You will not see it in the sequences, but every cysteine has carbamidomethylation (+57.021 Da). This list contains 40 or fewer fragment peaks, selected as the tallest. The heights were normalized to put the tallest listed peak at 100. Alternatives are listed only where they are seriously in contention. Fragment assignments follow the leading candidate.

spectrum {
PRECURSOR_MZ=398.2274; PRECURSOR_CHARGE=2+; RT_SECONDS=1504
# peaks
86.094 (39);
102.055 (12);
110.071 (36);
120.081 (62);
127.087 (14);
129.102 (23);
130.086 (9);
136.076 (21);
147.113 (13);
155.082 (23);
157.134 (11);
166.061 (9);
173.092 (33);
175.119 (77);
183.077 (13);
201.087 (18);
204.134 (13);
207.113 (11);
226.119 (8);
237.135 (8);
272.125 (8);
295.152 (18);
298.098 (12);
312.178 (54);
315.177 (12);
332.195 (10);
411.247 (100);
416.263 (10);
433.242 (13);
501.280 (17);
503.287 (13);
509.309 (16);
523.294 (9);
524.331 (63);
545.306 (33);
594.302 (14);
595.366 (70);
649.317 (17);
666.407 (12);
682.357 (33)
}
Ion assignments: 175.12 y1 | 312.18 y2 | 411.25 y3 | 524.33 y4 | 595.37 y5 | 666.41 y6 | 201.09 b2 | 272.13 b3 | 295.15 y2-NH3 | 183.08 b2-H2O | 102.06 a1 | 173.09 a2 | 237.14 VH internal | 110.07 H immonium
Top hit: EAALVHR
How sure: very high
Modified residues: none
Error: +0.5 ppm
Intensity explained: 53%

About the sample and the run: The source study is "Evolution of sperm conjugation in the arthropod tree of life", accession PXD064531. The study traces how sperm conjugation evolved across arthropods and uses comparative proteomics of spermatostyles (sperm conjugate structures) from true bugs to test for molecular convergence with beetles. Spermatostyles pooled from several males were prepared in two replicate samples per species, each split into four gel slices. The sample: organism: Cuerna striata; material: spermatostyles (pooled from several males); extract: SDS-PAGE gel slice, in-gel tryptic digest; fraction: gel slice 3. The proteins were cleaved with trypsin. The mass spectrometer used for acquisition was Orbitrap Fusion Lumos.